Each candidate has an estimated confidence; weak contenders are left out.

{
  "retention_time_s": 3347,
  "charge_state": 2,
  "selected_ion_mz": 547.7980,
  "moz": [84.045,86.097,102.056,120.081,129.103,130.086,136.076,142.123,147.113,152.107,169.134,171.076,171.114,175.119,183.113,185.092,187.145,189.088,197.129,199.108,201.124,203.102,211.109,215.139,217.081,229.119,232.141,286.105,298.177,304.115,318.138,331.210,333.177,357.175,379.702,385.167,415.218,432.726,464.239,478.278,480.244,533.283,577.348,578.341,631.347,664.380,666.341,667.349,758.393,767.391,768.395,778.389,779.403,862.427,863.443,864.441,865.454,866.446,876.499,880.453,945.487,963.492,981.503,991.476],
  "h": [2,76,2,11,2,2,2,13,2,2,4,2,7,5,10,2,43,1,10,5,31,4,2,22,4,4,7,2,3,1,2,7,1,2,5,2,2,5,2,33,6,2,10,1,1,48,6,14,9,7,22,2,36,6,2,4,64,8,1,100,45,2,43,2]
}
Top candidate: ITTDSVFVGR
Posterior probability: 99%
Elemental formula: C48H79N13O16; Theoretical neutral mass: 1093.5768 Da; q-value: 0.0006; Protein match: Protein TANC1 (TANC1, Q9C0D5); Residues: 379-388
Peak annotations:
880.453: y8
86.097: Imm-L/I
664.380: y6
187.145: a2
981.503: y9
779.403: y7
478.278: y4
215.139: b2
120.081: Imm-F
197.129: b2-H2O
577.348: y5
232.141: y2
331.210: y3
175.119: y1
203.102: int(TT)
217.081: int(TD)
298.177: b3-H2O
286.105: int(TDS-H2O)
863.443: b8
963.492: y9-H2O
185.092: int(TT-H2O)
189.088: int(TD-CO)
304.115: int(TDS)

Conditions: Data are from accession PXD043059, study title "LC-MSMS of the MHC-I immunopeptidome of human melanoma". The specimen is from Homo sapiens. The sample: extract: MHC class I immunoprecipitated peptides. Protease digestion: not performed. Spectra from orbitrap.